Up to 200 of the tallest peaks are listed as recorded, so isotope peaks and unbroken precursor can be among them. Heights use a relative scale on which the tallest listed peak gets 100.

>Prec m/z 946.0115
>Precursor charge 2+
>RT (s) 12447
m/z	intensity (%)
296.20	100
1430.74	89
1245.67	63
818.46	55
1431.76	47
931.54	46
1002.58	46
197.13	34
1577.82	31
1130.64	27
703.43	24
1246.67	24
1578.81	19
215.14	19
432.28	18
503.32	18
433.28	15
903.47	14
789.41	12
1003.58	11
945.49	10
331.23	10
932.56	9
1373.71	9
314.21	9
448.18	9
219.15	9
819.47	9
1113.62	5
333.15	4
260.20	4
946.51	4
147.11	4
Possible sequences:
1) LTVFGQDQAIDSLATAIK - 99%
Modified residues: none
Elemental formula: C84H139N21O28
Precursor mass error: -0.7 ppm
Share of listed intensity explained: 89%
Measured neutral mass: 1890.008 Da
Order not fixed by the main ion series: L1-T2, G5-Q6, S12-L13
Fragment ions:
  296.20 b3-H2O
  1430.74 y14
  1245.67 y12
  818.46 y8
  1431.76 y14 isotope
  931.54 y9
  1002.58 y10
  197.13 b2-H2O
  1577.82 y15
  1130.64 y11
  703.43 y7
  1246.67 y12 isotope
  215.14 b2
  432.28 y4
  503.32 y5
  789.41 y15^2
  1003.58 y10 isotope
  331.23 y3
  314.21 b3
  448.18 FGQD internal
  819.47 y8 isotope
  1113.62 y11-NH3
  333.15 FGQ internal
  260.20 y2
  147.11 y1

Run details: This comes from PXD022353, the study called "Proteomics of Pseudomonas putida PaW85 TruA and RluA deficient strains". The sample under study is from Pseudomonas putida KT2440. The proteins were cleaved with trypsin. MS/MS acquired on LTQ Orbitrap XL.